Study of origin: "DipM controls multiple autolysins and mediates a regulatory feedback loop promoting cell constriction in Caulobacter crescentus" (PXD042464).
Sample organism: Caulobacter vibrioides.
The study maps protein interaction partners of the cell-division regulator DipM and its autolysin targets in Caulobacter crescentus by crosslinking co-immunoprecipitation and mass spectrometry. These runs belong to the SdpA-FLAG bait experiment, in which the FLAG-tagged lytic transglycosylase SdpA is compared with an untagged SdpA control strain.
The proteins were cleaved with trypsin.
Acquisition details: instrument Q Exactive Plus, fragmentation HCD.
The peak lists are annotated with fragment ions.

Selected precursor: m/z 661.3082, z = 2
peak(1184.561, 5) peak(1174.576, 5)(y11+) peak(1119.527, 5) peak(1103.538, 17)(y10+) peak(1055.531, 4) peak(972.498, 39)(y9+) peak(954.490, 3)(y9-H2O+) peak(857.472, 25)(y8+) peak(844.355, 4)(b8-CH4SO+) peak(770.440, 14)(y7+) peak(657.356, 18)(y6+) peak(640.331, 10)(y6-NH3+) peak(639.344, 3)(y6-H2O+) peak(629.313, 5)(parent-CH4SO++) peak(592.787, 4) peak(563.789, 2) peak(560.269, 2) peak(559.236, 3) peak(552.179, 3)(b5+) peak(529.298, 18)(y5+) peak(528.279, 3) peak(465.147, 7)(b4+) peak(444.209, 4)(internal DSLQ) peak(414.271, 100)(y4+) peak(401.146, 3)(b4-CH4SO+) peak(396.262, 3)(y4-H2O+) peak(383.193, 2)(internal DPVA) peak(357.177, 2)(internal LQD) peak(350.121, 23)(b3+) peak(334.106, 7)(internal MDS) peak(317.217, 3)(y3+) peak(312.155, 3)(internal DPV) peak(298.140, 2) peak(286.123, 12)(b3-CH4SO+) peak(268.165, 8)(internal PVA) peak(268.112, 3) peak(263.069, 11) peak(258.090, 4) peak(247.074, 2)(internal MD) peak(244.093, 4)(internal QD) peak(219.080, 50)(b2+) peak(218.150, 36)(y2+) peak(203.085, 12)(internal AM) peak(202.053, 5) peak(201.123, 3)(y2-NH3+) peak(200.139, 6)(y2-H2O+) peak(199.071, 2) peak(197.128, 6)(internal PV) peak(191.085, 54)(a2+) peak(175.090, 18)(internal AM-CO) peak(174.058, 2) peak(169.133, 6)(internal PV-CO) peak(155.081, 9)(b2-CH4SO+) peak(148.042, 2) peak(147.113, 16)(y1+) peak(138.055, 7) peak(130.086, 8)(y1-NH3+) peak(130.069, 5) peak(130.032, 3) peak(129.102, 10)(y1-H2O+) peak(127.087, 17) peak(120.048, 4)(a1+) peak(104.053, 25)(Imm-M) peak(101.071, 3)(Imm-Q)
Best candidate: M(+15.99)AMDSLQDPVAK - 99%
Molecular formula: C54H92N14O20S2 | Precursor mass error: -2.7 ppm | Matched intensity: 87% | Bond coverage: 11 of 11 | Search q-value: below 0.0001 | Protein: Soluble lytic murein transglycosylase SdpA (sdpA, A0A0H3C7P1) | Protein positions: 76-87 | Neutral mass: 1320.602 Da | Order taken from the database: none